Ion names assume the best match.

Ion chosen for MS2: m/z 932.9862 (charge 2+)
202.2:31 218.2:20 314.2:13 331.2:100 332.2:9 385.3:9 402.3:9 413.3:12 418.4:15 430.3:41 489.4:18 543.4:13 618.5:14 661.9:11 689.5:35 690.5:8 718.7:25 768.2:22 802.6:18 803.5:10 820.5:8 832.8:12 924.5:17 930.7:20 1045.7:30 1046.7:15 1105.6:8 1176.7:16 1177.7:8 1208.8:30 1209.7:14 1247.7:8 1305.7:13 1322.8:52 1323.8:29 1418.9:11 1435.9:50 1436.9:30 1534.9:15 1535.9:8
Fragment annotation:
  218.2 y2+
  418.4 y4+
  489.4 y5+
  618.5 y6+
  689.5 y7+
  802.6 y8+
  930.7 y9+
  1045.7 y10+
  1208.8 y11+
  1322.8 y12+
  661.9 y12++
  1435.9 y13+
  718.7 y13++
  832.8 y15++
  202.2 b2+
  331.2 b3+
  430.3 b4+
  543.4 b5+
  820.5 b7+
  1176.7 b10+
  1247.7 b11+
  1305.7 y12-NH3+
  1418.9 y13-NH3+
  314.2 b3-NH3+
  413.3 b4-NH3+
  402.3 a4+
  768.2 y14++ or b14++
  1534.9 y14+ or b14+
  690.5 y7+ 13C
  1046.7 y10+ 13C
  1177.7 b10+ 13C
  1209.7 y11+ 13C
  1323.8 y12+ 13C
  1436.9 y13+ 13C
Proposed peptide: SNEVLNYDKIAEASLAK (99%)
Formula: C81H133N21O29
Explained intensity: 93%
Precursor neutral mass: 1863.958 Da
Order taken from the database: S1-N2, S14-L15, A16-K17

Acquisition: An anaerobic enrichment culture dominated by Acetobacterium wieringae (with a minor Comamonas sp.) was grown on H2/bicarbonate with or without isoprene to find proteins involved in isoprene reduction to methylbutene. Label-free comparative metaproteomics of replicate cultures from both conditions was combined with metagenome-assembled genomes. Experimental condition: organism: enrichment culture (Acetobacterium wieringae and Comamonas sp.); material: cells; medium: H2/bicarbonate minimal medium; treatment: no isoprene; time: 10 days. Enzymatic digestion was performed using trypsin. Setup: Orbitrap Fusion Lumos, HCD. Fragment masses are of low resolution, good to about 0.5 m/z.